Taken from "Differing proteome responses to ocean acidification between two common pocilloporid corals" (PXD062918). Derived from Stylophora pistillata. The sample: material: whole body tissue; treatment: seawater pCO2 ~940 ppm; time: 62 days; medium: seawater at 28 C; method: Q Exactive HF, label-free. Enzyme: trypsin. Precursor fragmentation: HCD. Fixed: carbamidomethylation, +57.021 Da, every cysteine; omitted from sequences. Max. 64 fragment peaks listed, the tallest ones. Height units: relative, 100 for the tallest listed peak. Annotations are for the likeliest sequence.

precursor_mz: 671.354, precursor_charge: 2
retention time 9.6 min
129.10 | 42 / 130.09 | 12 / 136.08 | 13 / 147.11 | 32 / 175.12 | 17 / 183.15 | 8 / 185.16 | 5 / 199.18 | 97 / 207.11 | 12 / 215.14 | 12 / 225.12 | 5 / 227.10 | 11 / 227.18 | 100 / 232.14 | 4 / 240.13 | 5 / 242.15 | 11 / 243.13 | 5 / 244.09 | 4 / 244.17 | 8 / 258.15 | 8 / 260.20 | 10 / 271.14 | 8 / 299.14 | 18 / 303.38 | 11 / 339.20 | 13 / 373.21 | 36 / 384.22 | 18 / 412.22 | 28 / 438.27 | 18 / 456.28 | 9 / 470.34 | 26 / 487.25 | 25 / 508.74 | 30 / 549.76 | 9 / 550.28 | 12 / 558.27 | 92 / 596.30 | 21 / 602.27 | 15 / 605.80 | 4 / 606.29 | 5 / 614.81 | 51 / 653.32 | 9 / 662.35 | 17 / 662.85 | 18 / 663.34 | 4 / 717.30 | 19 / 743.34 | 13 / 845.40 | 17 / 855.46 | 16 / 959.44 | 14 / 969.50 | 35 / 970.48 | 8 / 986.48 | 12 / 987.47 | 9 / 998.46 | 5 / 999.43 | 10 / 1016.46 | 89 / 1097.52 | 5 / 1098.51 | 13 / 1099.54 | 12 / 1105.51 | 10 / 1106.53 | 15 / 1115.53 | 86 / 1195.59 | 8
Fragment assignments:
y1 +K	147.11
y3 +PE	373.21
y4 +N	487.25
y5 +D	602.27
y6 +D	717.30
y7 +K	845.40
y8 +N	959.44
y9 +G	1016.46
y9(2+)	508.74
y10 +V	1115.53
y10(2+)	558.27
y11(2+) +L	614.81
b2 +IL	227.18
b8	855.46
b9 +N	969.50
b11 +PE	1195.59
y1-H2O	129.10
y1-NH3	130.09
y2-H2O	258.15
y9-H2O	998.46
y9-NH3	999.43
y10-H2O	1097.52
y10-NH3	1098.51
y10-NH3(2+)	549.76
a2	199.18
p-H2O(2+)	662.35
int. PE	227.10
int. VGN	271.14
int. LVGN	384.22
p-H2O(2+) isotope	662.85
First choice: ILVGNKDDNPEK
Reliability: confident, 99%
Mods: none; Molecular formula: C57H96N16O21; Share of listed intensity explained: 71%; Cleavages seen: 10 of 11; Protein match: Ras-related protein Rab-35 (Rab35, A0A2B4RSK9); Neutral mass: 1340.693 Da; Residues the ladder does not order: P10-E11